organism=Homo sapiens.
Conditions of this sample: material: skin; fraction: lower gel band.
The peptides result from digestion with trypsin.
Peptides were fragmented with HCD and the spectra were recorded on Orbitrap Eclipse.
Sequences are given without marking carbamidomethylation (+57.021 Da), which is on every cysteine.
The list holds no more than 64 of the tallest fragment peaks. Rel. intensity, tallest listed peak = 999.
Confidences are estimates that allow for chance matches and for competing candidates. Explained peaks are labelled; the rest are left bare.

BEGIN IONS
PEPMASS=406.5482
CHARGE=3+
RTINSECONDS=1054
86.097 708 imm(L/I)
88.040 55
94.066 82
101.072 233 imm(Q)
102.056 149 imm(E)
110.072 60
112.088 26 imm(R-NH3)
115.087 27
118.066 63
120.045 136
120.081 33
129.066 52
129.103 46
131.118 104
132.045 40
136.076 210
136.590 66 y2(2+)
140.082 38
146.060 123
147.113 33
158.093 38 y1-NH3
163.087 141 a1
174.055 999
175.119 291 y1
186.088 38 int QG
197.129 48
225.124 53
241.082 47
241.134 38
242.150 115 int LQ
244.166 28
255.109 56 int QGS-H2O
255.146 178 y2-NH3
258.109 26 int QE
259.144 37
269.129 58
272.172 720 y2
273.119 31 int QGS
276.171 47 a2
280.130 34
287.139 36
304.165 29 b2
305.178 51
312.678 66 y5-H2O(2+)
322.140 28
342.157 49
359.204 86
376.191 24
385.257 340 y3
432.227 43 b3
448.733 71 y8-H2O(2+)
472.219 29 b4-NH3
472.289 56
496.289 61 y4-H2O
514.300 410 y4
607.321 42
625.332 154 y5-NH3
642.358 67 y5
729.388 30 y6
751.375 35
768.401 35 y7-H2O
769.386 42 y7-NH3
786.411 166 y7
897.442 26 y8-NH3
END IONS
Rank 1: W(+3.99)LQGSQELPR 90%
PTMs: oxidation to kynurenine on W1
Elemental formula: C53H84N16O17
Intensity explained: 61%
Precursor neutral mass: 1216.623 Da